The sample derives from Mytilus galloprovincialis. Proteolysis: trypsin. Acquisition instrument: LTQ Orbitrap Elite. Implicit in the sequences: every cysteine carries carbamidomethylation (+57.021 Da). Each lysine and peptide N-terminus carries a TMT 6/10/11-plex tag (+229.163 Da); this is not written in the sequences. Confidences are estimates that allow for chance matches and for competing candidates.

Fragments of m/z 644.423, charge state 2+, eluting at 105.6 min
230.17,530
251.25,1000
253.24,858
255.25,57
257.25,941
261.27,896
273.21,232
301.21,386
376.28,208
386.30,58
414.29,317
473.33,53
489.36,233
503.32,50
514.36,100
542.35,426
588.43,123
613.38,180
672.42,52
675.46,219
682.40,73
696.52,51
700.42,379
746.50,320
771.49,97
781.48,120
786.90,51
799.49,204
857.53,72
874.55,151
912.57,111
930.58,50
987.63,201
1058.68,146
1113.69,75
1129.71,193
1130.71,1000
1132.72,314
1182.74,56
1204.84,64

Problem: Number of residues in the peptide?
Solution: 8 residues in total.

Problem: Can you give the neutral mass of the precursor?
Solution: 1286.831 Da, the result of (m/z minus 1.00728) times 2.

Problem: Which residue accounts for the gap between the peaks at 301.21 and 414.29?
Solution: The distance between the peaks is 113.08, which fits the residue mass of leucine or isoleucine (L/I), 113.08.

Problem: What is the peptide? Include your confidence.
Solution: ALQASVLK (very strong, 99%)

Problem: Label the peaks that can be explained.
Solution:
m/z 230.17: cleaved tag
m/z 273.21: a1
m/z 301.21: b1
m/z 376.28: y1
m/z 386.30: a2
m/z 414.29: b2
m/z 489.36: y2
m/z 514.36: a3
m/z 542.35: b3
m/z 588.43: y3
m/z 613.38: b4
m/z 672.42: a5
m/z 675.46: y4
m/z 682.40: b5-H2O
m/z 700.42: b5
m/z 746.50: y5
m/z 771.49: a6
m/z 781.48: b6-H2O
m/z 799.49: b6
m/z 857.53: y6-NH3
m/z 874.55: y6
m/z 912.57: b7
m/z 987.63: y7

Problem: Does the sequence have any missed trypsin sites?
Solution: None.

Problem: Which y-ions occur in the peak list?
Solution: y1, y2, y3, y4, y5, y6 and y7.

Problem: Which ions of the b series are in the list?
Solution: b1, b2, b3, b4, b5, b6 and b7.

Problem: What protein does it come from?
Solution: Fructose-bisphosphate aldolase (MGAL_10B028849, A0A8B6BVI8), residues 307 to 314.